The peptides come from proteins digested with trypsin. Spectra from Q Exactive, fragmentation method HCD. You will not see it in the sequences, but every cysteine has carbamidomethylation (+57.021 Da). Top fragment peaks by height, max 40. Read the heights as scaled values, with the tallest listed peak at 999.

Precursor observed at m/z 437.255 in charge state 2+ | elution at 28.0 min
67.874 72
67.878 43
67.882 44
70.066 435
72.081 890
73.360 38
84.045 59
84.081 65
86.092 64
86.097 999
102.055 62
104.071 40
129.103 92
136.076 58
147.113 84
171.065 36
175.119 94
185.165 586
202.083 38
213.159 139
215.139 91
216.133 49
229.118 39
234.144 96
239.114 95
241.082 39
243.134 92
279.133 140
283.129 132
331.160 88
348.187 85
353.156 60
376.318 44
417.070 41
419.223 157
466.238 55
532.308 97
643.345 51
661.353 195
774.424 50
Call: VLELANSK
Assignment confidence: very high
Monoisotopic mass: 872.4967 Da | Backbone bonds with an ion: 6 of 7 | Measured neutral mass: 872.495 Da | Order not fixed by the main ion series: V1-L2
Fragment annotation:
imm V: 72.081
imm E-H2O: 84.045
imm K-NH3: 84.081
imm L/I: 86.097
imm E: 102.055
y1-H2O: 129.103
y1: 147.113
a2: 185.165
internal NS: 202.083
b2: 213.159
internal LE-CO: 215.139
y2-H2O: 216.133
y2: 234.144
internal LE: 243.134
y3-NH3: 331.160
y3: 348.187
y4: 419.223
y5: 532.308
y6-H2O: 643.345
y6: 661.353